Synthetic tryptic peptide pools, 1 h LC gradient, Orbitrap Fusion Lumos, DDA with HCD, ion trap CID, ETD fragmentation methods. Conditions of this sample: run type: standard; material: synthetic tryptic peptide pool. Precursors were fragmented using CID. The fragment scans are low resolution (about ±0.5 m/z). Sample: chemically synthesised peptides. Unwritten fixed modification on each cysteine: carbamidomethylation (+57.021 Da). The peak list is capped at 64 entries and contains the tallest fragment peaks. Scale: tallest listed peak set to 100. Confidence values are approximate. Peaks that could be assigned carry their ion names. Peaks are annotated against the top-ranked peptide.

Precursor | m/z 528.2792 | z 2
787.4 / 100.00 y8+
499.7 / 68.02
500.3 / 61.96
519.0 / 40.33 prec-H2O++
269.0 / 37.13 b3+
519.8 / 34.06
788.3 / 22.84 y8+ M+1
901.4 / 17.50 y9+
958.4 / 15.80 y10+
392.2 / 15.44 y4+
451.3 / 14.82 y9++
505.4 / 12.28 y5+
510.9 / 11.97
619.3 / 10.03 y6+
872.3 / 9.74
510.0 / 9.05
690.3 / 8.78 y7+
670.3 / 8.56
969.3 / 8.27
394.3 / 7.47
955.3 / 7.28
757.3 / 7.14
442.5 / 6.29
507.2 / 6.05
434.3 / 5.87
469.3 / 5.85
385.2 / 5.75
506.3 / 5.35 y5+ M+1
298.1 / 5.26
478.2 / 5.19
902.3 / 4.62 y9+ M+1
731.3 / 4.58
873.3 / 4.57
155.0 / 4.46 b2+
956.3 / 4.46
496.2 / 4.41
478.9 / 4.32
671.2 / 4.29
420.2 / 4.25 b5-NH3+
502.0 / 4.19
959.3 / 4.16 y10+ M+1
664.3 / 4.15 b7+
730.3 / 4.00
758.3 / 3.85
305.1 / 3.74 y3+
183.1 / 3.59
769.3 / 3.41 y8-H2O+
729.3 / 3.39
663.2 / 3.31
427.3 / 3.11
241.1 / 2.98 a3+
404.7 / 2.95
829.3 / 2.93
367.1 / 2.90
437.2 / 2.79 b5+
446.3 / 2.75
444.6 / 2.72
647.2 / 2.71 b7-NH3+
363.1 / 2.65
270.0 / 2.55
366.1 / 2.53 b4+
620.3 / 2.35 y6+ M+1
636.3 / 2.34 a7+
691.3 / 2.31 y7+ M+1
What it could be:
#1 PGNPANLSGTK (prob. 0.99)
Formula: C44H74N14O16
Monoisotopic mass: 1054.5407 Da
Precursor mass error: +3.0 ppm
Matched intensity: 50%
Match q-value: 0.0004
Peptide ends: one end was not made by the enzyme
Order not fixed by the main ion series: G9-K11